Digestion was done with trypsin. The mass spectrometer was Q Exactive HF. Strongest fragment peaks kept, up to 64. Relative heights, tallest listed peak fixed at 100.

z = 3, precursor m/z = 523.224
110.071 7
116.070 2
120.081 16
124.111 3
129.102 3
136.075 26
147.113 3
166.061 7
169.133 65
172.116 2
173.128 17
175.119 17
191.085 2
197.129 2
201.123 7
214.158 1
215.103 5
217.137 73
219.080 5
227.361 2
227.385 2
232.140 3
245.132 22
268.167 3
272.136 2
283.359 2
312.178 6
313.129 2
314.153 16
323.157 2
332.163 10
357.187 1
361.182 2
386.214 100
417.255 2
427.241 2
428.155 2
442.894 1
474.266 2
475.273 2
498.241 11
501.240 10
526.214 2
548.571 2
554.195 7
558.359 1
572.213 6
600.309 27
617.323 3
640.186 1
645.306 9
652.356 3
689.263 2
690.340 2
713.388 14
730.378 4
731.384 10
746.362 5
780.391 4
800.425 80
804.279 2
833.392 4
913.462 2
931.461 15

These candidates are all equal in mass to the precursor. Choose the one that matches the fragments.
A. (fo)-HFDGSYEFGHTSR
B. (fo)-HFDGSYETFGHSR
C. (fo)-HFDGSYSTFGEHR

C, peptide (fo)-HFDGSYSTFGEHR. The number of matched b and y ions is 6 for A, 6 for B and 11 for C.

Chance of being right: 0.90
What each peak is:
| m/z | ion |
|---|---|
| 136.075 | Imm-Y |
| 175.119 | y_1 |
| 120.081 | Imm-F |
| 314.153 | y_5-18^2 |
| 498.241 | y_4 |
| 645.306 | y_5 |
| 554.195 | b_5-18 |
| 166.061 | b_1 |
| 110.071 | Imm-H |
| 312.178 | y_2 |
| 572.213 | b_5 |
| 746.362 | y_6 |
| 833.392 | y_7 |
| 428.155 | b_3 |
| 313.129 | b_2 |
| 323.157 | y_5^2 |